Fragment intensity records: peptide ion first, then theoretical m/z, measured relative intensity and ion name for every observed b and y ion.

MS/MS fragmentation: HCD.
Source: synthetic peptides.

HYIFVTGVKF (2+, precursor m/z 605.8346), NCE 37
1073.603: 43 (y9+)
917.488: 42 (b8+)
910.540: 80 (y8+)
818.420: 193 (b7+)
797.456: 59 (y7+)
761.398: 32 (b6+)
660.350: 163 (b5+)
650.387: 47 (y6+)
561.282: 393 (b4+)
551.319: 113 (y5+)
523.295: 25 (b9++)
450.271: 70 (y4+)
414.214: 387 (b3+)
393.250: 26 (y3+)
381.203: 10 (b6++)
330.679: 8 (b5++)
301.130: 999 (b2+)
294.181: 526 (y2+)
166.086: 77 (y1+)

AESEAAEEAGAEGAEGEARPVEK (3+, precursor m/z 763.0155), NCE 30
1142.580: 172 (y11+)
1043.980: 435 (y21++)
935.943: 848 (y19++)
900.424: 999 (y18++)
885.479: 176 (y8+)
864.905: 643 (y17++)
800.384: 482 (y16++)
735.863: 450 (y15++)
700.344: 203 (y14++)
699.415: 121 (y6+)
636.315: 104 (y12++)
288.119: 176 (b3+)
201.087: 656 (b2+)
147.113: 127 (y1+)

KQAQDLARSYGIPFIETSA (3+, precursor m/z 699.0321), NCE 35
1331.707: 93 (b12+)
1218.623: 32 (b11+)
911.506: 18 (b8+)
909.481: 67 (b16++)
877.467: 15 (y8+)
844.960: 155 (b15++)
788.418: 807 (b14++)
764.383: 33 (y7+)
714.883: 258 (b13++)
706.364: 22 (y13++)
684.367: 16 (b6+)
666.357: 999 (b12++)
609.815: 255 (b11++)
581.304: 25 (b10++)
571.283: 49 (b5+)
520.261: 11 (y5+)
456.257: 19 (b4+)
407.177: 26 (y4+)
328.198: 17 (b3+)
278.135: 119 (y3+)
257.161: 29 (b2+)
177.087: 378 (y2+)

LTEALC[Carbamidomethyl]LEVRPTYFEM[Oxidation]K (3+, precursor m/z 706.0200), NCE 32
1588.750: 86 (y12+)
1428.719: 79 (y11+)
1315.635: 168 (y10+)
1186.593: 139 (y9+)
1087.524: 144 (y8+)
1001.984: 421 (y16++)
951.460: 819 (y15++)
931.423: 198 (y7+)
886.939: 731 (y14++)
851.421: 617 (y13++)
794.879: 999 (y12++)
733.323: 76 (y5+)
714.863: 339 (y11++)
688.333: 54 (b6+)
658.321: 330 (y10++)
593.800: 190 (y9++)
570.259: 151 (y4+)
544.266: 80 (y8++)
423.191: 133 (y3+)
415.219: 290 (b4+)
344.182: 176 (b3+)
294.148: 645 (y2+)
215.139: 826 (b2+)
147.113: 262 (y1+)

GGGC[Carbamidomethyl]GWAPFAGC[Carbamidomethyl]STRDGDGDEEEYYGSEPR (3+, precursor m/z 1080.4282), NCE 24
1484.557: 25 (b28++)
1430.571: 57 (y12+)
1426.080: 52 (y25++)
1333.041: 496 (y24++)
1297.522: 999 (y23++)
1258.522: 51 (y10+)
1248.996: 33 (y22++)
1175.462: 60 (y21++)
1139.943: 133 (y20++)
1031.417: 33 (y18++)
1000.437: 24 (y8+)
987.901: 25 (y17++)
961.398: 34 (b10+)
905.357: 40 (b18++)
890.361: 24 (b9+)
871.394: 39 (y7+)
646.240: 245 (b7+)
575.203: 113 (b6+)
389.124: 31 (b5+)
332.102: 29 (b4+)
272.172: 58 (y2+)

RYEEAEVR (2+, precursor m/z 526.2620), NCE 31
895.416: 329 (y7+)
877.405: 279 (b7+)
778.337: 999 (b6+)
732.352: 128 (y6+)
649.294: 145 (b5+)
603.310: 157 (y5+)
578.257: 177 (b4+)
474.267: 199 (y4+)
449.214: 105 (b3+)
403.230: 9 (y3+)
389.672: 22 (b6++)
325.151: 21 (b5++)
320.172: 24 (b2+)
274.187: 612 (y2+)
175.119: 532 (y1+)

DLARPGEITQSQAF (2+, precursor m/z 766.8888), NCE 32
1296.654: 185 (b12+)
1168.596: 315 (b11+)
1081.564: 706 (b10+)
1077.521: 54 (y10+)
953.505: 693 (b9+)
852.457: 999 (b8+)
739.373: 913 (b7+)
684.349: 411 (b13++)
648.831: 61 (b12++)
610.331: 50 (b6+)
584.801: 275 (b11++)
541.285: 201 (b10++)
477.256: 258 (b9++)
456.257: 811 (b4+)
452.214: 60 (y4+)
426.732: 103 (b8++)
370.190: 51 (b7++)
365.182: 45 (y3+)
300.155: 78 (b3+)
237.123: 344 (y2+)
229.118: 322 (b2+)
166.086: 707 (y1+)

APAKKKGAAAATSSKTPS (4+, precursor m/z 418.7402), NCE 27
606.309: 249 (y6+)
533.822: 250 (b12++)
519.277: 312 (y5+)
490.619: 82 (b16+++)
483.298: 999 (b11++)
447.780: 655 (b10++)
432.245: 117 (y4+)
414.238: 647 (b14+++)
412.261: 143 (b9++)
376.742: 53 (b8++)
356.217: 28 (b12+++)
354.182: 28 (y7++)
322.535: 36 (b11+++)
304.150: 112 (y3+)
303.658: 81 (y6++)
298.855: 27 (b10+++)
260.142: 27 (y5++)
240.134: 39 (b3+)
203.103: 241 (y2+)
169.097: 90 (b2+)
106.050: 388 (y1+)

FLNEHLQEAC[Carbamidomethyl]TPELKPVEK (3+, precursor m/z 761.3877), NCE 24
1343.605: 185 (b11+)
1271.666: 12 (y11+)
1242.557: 117 (b10+)
1200.629: 70 (y10+)
1082.526: 237 (b9+)
1068.525: 94 (b18++)
1068.044: 26 (y18++)
1040.599: 155 (y9+)
1011.502: 339 (y17++)
1011.489: 339 (b8+)
1004.004: 39 (b17++)
954.480: 44 (y16++)
954.470: 44 (b16++)
939.551: 999 (y8+)
905.943: 16 (b15++)
889.959: 156 (y15++)
882.447: 86 (b7+)
842.498: 67 (y7+)
841.896: 21 (b14++)
821.429: 122 (y14++)
785.354: 58 (b13++)
764.887: 108 (y13++)
754.388: 98 (b6+)
713.456: 89 (y6+)
700.858: 57 (y12++)
672.306: 145 (b11++)
641.304: 100 (b5+)
636.337: 114 (y11++)
621.782: 122 (b10++)
600.818: 89 (y10++)
600.372: 117 (y5+)
541.767: 182 (b9++)
520.803: 236 (y9++)
506.248: 125 (b8++)
504.245: 44 (b4+)
472.277: 227 (y4+)
470.279: 818 (y8++)
375.203: 54 (b3+)
357.231: 16 (y6++)
276.155: 48 (y2+)
261.160: 109 (b2+)
147.113: 111 (y1+)

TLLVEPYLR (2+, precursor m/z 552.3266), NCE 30
889.514: 971 (y7+)
776.430: 802 (y6+)
677.362: 733 (y5+)
548.319: 692 (y4+)
445.261: 68 (y7++)
427.292: 51 (b4+)
328.223: 403 (b3+)
215.139: 999 (b2+)
175.119: 151 (y1+)

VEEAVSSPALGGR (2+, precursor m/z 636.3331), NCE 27
1043.548: 234 (y11+)
914.505: 211 (y10+)
843.468: 339 (y9+)
744.400: 999 (y8+)
657.368: 249 (y7+)
615.298: 74 (b6+)
570.336: 310 (y6+)
528.266: 143 (b5+)
522.278: 94 (y11++)
429.198: 340 (b4+)
422.238: 55 (y9++)
358.161: 216 (b3+)
289.162: 74 (y3+)
229.118: 343 (b2+)
175.119: 43 (y1+)

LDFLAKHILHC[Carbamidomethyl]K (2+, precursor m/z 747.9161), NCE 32
1188.689: 280 (b10+)
1119.646: 141 (y9+)
1051.630: 206 (b9+)
1006.561: 506 (y8+)
938.546: 235 (b8+)
935.524: 422 (y7+)
825.462: 61 (b7+)
807.429: 999 (y6+)
691.374: 257 (y11++)
674.863: 138 (b11++)
670.370: 257 (y5+)
633.861: 596 (y10++)
594.848: 75 (b10++)
560.326: 225 (y9++)
557.286: 335 (y4+)
503.784: 130 (y8++)
489.271: 89 (b4+)
444.202: 619 (y3+)
404.218: 55 (y6++)
376.187: 774 (b3+)
307.143: 981 (y2+)
229.118: 253 (b2+)
147.113: 163 (y1+)

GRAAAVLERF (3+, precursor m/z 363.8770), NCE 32
663.382: 55 (y5+)
564.314: 759 (y4+)
526.310: 267 (b6+)
451.230: 523 (y3+)
427.241: 999 (b5+)
356.204: 246 (b4+)
322.187: 163 (y2+)
285.167: 66 (b3+)
282.661: 11 (y4++)
226.119: 12 (y3++)
214.130: 63 (b2+)
166.086: 50 (y1+)